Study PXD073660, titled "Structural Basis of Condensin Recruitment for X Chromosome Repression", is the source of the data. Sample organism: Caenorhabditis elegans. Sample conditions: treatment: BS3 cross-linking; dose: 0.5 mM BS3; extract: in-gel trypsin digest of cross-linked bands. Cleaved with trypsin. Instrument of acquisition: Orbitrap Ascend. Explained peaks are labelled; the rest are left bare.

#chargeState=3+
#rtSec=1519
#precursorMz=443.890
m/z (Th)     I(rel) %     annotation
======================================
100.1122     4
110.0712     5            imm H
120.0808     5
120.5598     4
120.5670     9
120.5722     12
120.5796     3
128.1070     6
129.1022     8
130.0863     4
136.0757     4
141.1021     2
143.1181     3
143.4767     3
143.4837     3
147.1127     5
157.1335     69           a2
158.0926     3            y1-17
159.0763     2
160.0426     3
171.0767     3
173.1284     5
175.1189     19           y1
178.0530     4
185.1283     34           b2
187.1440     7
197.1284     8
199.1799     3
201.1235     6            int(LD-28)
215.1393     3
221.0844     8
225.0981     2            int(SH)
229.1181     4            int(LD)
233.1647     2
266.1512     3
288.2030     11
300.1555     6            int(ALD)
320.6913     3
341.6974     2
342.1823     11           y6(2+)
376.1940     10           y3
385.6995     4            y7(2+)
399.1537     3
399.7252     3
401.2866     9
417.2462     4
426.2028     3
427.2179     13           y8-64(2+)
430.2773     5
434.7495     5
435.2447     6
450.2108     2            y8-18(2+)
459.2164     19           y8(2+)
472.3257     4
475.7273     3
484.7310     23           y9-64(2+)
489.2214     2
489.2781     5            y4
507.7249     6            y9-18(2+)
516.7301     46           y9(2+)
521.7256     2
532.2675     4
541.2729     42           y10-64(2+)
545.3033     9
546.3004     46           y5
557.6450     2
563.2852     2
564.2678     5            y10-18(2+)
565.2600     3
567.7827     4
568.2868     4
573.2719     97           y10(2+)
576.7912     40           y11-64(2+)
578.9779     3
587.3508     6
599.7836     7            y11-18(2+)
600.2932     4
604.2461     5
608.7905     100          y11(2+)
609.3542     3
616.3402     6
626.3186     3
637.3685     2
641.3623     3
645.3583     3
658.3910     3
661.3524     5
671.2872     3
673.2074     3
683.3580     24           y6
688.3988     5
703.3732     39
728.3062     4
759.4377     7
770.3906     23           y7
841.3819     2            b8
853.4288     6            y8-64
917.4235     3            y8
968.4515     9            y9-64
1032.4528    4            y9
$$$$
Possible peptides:
1. IALDM[+15.9949]SHGINSR [0.99]
Mods: oxidation on M5
Chemical formula: C54H92N18O19S
Monoisotopic mass: 1328.6507 Da
Intensity explained: 68%
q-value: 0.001
Organism: Caenorhabditis elegans
Peptide ends: one end was not made by the enzyme